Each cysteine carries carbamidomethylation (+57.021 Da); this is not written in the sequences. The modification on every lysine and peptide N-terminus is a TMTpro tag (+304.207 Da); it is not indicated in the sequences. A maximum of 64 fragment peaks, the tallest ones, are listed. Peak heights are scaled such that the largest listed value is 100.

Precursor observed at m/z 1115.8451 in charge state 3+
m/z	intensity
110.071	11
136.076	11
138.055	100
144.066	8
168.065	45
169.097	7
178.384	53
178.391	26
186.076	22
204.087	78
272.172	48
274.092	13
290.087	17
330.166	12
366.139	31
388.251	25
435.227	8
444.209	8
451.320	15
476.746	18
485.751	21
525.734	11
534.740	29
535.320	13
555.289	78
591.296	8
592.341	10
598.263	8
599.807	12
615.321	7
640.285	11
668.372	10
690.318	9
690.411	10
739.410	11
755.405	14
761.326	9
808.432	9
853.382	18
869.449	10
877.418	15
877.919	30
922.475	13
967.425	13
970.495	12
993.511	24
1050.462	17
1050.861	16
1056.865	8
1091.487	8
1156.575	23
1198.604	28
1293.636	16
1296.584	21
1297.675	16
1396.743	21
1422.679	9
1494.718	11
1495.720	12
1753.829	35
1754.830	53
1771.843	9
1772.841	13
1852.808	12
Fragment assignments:
272.172	y2
555.289	y5
668.372	y6
739.410	y7
1091.487	y10
690.318	b3
853.382	b4
967.425	b5
1296.584	b8
1494.718	b10
808.432	y8-98
922.475	y9-98
993.511	y10-98
1156.575	y11-98
1293.636	y12-98
1422.679	y13-98
1753.829	y16-98
877.418	y16-98(2+)
535.320	b2-98
592.341	b3-98
755.405	b4-98
869.449	b5-98
970.495	b6-98
1050.462	b6-18
1198.604	b8-98
1297.675	b9-98
1396.743	b10-98
169.097	int(PA)
330.166	int(TID)
444.209	int(NTID)
598.263	int(PAYEH)
761.326	int(PAYEHY)
110.071	immonium H
136.076	immonium Y
877.919	y16-98(2+) 13C
1495.720	b10 13C
1754.830	y16-98 13C
Top candidate: T(+79.97)FGYNTIDVVPAYEHYANS(+79.97)ALPGEPR
ID confidence: secure
Mods: phosphorylation on T1 and phosphorylation on S19
Molecular formula: C139[13C]7H216N34[15N]2O50P2
Theoretical neutral mass: 3344.5117 Da
Matched intensity: 52%
Bond coverage: 10 of 25
Protein match: Solute carrier family 12 member 3 (Slc12a3, P59158)
Protein positions: 53-78
Taxon: Mus musculus
Precursor neutral mass: 3344.513 Da
Residues the ladder does not order: T1-G3, T6-D8, P11-Y16, A17-S19, P22-E24, P25-R26

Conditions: Organism(s): Mus musculus. Enzyme used for proteolysis: trypsin. Fragmentation | HCD.